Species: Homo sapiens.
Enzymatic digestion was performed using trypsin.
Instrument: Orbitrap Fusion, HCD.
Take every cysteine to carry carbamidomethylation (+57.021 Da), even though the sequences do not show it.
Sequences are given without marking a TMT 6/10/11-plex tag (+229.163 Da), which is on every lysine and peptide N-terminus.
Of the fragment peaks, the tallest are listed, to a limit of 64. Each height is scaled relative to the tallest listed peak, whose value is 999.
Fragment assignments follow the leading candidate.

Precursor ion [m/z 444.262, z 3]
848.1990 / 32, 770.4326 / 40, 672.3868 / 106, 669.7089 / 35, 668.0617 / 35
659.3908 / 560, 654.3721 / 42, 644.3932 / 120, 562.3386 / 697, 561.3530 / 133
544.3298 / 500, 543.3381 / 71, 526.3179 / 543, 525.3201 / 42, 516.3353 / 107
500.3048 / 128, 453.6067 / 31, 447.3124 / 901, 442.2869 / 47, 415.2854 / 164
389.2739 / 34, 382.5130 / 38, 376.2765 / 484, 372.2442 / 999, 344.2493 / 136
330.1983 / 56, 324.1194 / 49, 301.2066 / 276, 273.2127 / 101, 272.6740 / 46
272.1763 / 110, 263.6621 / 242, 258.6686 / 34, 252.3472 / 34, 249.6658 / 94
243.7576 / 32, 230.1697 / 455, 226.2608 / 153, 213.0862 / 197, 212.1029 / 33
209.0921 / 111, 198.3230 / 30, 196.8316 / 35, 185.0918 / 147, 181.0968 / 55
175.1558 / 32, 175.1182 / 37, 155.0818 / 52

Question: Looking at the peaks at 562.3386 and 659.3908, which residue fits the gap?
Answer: The separation is 97.0522, consistent with proline (P) at residue mass 97.0528.

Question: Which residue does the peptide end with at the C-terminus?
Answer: Lysine, written K.

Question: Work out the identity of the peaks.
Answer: 376.2765 y1; 447.3124 y2; 562.3386 y3; 659.3908 y4; 330.1983 y4²⁺; 301.2066 b1; 372.2442 b2; 544.3298 b4; 672.3868 b5; 526.3179 b4-H2O; 654.3721 b5-H2O; 273.2127 a1; 344.2493 a2; 415.2854 a3; 516.3353 a4; 644.3932 a5; 185.0918 int(PD-CO); 213.0862 int(PD); 230.1697 intact tag

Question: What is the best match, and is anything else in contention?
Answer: AAATQPDAK
Confidence in the match: secure, 99%
Other contenders: none in contention

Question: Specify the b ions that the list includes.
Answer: b1, b2, b4 and b5.

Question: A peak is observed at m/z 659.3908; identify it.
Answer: Ion y4 is the peak at m/z 659.3908: the last 4 residues (PDAK), charge 1+.

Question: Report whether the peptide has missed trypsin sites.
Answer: There are none.

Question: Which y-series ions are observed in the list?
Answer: y1, y2, y3 and y4.